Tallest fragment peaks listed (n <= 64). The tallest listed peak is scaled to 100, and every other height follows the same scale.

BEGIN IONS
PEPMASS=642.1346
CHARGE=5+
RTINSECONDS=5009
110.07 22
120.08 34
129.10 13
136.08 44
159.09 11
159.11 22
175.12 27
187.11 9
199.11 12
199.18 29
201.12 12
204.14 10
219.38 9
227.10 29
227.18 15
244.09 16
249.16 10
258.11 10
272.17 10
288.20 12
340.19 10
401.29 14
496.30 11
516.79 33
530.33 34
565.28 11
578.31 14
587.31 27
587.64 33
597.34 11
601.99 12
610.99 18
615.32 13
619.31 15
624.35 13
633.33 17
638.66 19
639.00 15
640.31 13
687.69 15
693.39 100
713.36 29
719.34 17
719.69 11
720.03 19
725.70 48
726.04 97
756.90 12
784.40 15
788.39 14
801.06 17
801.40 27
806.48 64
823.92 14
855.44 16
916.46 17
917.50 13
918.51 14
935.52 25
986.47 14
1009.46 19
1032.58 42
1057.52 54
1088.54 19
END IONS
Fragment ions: y1 (175.12); y2 (288.20); y3 (401.29); y4 (530.33); y5 (693.39); y6 (806.48); y7 (935.52); y8 (1032.58); y8++ (516.79); b15++ (788.39); b16++ (823.92); b17+++ (587.31); b18+++ (610.99); b21+++ (725.70); b23+++ (801.06); internal PT (199.11); internal LL-CO (199.18); internal PE (227.10); internal LL (227.18); internal QD (244.09); internal PEL (340.19); imm H (110.07); imm Y (136.08); b17+++ M+1 (587.64); b21+++ M+1 (726.04); b23+++ M+1 (801.40)
Possible sequences:
1) HGEEGSRPTGTKPLQALATQDPELYELLR | 90%
Modified residues: none | Molecular formula: C139H224N40O47 | Theoretical neutral mass: 3205.6368 Da | Order not shown by the fragments: H1-Q15, T19-D21

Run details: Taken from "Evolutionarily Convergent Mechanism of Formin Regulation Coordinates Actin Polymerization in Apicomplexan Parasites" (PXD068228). Species: Toxoplasma gondii ME49. Conditions of this sample: strain: ME49; extract: in-gel tryptic digest. The digestion used trypsin. MS used: Orbitrap Eclipse.